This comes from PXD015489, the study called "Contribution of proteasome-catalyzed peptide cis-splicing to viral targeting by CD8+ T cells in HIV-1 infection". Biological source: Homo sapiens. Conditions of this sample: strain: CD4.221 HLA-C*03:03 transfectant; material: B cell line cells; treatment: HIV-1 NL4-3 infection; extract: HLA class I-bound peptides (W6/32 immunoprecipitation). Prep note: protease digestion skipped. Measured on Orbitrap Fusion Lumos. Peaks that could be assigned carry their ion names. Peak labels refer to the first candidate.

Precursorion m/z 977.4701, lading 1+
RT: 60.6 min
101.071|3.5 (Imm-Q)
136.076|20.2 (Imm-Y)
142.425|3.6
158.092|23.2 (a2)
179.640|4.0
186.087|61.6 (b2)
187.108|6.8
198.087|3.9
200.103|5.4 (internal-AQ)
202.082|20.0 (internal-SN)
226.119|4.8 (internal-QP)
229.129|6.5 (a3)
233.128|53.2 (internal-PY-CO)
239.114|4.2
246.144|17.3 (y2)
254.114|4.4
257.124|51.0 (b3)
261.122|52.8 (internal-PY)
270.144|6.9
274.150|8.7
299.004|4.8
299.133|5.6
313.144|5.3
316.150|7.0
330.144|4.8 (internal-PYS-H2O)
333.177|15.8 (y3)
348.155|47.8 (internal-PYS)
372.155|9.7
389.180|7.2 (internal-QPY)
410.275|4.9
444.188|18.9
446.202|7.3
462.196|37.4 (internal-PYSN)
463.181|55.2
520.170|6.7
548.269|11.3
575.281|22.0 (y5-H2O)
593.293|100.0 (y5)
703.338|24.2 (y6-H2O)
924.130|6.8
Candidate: NAAQPYSNL
Posterior probability: 99%
Precursor mass error: +1.4 ppm; Explained intensity: 76%; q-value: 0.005; Protein: Serine/threonine-protein kinase LMTK2 (LMTK2, Q8IWU2); Position in protein: 345-353; Organism: Homo sapiens